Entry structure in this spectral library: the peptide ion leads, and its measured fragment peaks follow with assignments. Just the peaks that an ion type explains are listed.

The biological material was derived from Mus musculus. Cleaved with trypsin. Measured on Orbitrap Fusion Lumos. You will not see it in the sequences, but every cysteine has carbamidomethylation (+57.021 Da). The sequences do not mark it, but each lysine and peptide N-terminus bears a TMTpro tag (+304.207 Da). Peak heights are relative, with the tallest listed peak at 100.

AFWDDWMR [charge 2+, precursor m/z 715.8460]
{492.237, 100%} y3, {175.119, 53%} y1, {607.264, 50%} y4, {159.091, 34%} imm. W, {120.080, 30%} imm. F, {939.449, 30%} b5, {376.251, 20%} b1, {305.214, 19%} cleaved tag
{289.131, 18%} y2-17, {523.319, 13%} b2, {302.113, 11%} int(WD), {158.092, 10%} y1-17, {306.159, 10%} y2, {417.140, 9%} int(WDD), {824.423, 9%} b4, {722.291, 7%} y5
{334.154, 6%} int(FW), {274.118, 6%} int(WD-28), {348.256, 6%} a1, {564.208, 6%} int(FWDD)
Match confidence: near certain

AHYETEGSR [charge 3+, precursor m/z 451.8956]
{110.071, 100%} imm. H, {376.251, 93%} b1, {136.075, 69%} imm. Y, {513.309, 38%} b2, {348.256, 28%} a1, {305.214, 25%} cleaved tag, {549.261, 21%} y5, {175.119, 20%} y1
{678.304, 20%} y6, {319.172, 19%} y3, {158.092, 16%} y1-17, {841.366, 15%} y7, {485.315, 12%} a2, {302.145, 8%} y3-17, {660.293, 7%} y6-18, {265.118, 7%} int(YE-28)
{448.214, 6%} y4, {245.124, 6%} y2-17, {231.097, 5%} int(ET), {213.087, 4%} int(ET-18), {203.102, 4%} int(ET-28), {293.113, 4%} int(YE)
Match confidence: near certain

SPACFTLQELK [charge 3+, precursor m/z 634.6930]
{120.080, 100%} imm. F, {451.319, 32%} y1, {560.335, 32%} b3, {720.365, 28%} b4, {564.403, 18%} y2, {392.246, 16%} b1, {950.470, 15%} b6-18, {968.481, 13%} b6
{693.445, 10%} y3, {867.433, 8%} b5, {305.214, 7%} cleaved tag, {804.477, 6%} y4-17, {821.503, 6%} y4, {692.371, 5%} a4, {803.492, 4%} y4-18, {532.341, 4%} a3
Match confidence: near certain

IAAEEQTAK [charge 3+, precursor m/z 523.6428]
{451.319, 100%} y1, {689.414, 87%} b4, {560.371, 81%} b3, {489.334, 76%} b2, {418.298, 55%} b1, {818.455, 32%} b5, {623.403, 31%} y3, {305.214, 29%} cleaved tag
{390.303, 16%} a1, {661.418, 13%} a4, {241.081, 11%} int(EE-18), {532.377, 10%} a3, {790.461, 6%} a5, {733.451, 5%} y4-18, {201.086, 5%} int(AE), {259.092, 5%} int(EE)
{734.436, 5%} y4-17, {145.097, 5%} int(TA-28), {173.092, 4%} int(TA)
Match confidence: near certain